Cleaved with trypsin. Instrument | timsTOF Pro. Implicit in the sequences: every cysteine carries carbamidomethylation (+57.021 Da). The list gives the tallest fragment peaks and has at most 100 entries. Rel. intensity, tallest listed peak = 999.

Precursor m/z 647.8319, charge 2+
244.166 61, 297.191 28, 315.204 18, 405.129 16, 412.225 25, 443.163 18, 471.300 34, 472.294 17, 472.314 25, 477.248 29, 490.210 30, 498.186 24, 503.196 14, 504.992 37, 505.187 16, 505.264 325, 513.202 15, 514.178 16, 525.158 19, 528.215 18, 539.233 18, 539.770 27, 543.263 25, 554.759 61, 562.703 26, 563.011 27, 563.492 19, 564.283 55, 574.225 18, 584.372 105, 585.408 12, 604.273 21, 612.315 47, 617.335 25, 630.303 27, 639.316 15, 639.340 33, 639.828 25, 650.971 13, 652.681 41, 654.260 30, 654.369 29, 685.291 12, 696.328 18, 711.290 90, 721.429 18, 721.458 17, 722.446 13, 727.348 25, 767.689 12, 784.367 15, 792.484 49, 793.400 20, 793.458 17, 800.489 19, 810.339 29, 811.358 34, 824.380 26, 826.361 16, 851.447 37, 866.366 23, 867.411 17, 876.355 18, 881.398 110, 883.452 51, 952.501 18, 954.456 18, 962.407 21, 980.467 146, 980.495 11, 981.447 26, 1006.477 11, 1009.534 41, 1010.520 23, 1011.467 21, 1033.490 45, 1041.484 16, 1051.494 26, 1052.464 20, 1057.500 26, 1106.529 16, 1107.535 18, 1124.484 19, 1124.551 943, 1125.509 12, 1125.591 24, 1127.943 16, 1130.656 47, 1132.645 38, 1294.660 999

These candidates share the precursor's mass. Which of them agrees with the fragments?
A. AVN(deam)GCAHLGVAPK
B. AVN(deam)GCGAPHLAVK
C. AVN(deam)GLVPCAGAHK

A, namely AVN(deam)GCAHLGVAPK. Matched b and y fragment ions: 18 for A, 7 for B and 6 for C.

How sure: 99%
Matched peaks:
244.166	y2
297.191	y3-H2O
315.204	y3
471.300	y5
503.196	b5
505.264	y10++
574.225	b6
584.372	y6
612.315	y12++
639.316	prec-NH3++
711.290	b7
721.429	y7
792.484	y8
824.380	b8
881.398	b9
952.501	y9
980.467	b10
1009.534	y10
1033.490	b11-H2O
1051.494	b11
1107.535	y11-NH3
1124.551	y11
1294.660	prec